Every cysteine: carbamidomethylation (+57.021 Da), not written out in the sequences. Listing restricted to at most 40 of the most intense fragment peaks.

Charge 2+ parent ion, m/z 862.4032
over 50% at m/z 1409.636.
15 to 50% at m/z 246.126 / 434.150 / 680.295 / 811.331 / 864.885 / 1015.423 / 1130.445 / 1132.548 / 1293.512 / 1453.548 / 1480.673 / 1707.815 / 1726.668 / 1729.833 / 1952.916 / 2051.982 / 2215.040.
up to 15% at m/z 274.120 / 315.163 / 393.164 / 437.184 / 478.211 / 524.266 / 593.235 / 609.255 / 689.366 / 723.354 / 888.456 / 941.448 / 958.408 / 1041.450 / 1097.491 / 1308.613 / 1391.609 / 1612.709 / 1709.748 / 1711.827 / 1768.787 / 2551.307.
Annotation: [(1097.491, "y9+"), (1409.636, "y12+ +PSQ"), (1480.673, "y13+ +A"), (315.163, "b4+"), (1391.609, "y12-H2O+")]
Peptide candidates:
#1 GSVAPSQMDEVDVFSR 0.60
Observed mass: 1722.792 Da

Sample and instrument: The specimen is from Mus musculus. Conditions of this sample: material: sperm from caudal epididymis; time: 8 weeks old; multiplexed genotypes: Tmem232 knockout and wild type. Peptides were generated by digestion with trypsin. Instrument: timsTOF Pro. Peaks come from MaxQuant's processed lists, in which most multiply charged fragments are given as 1+.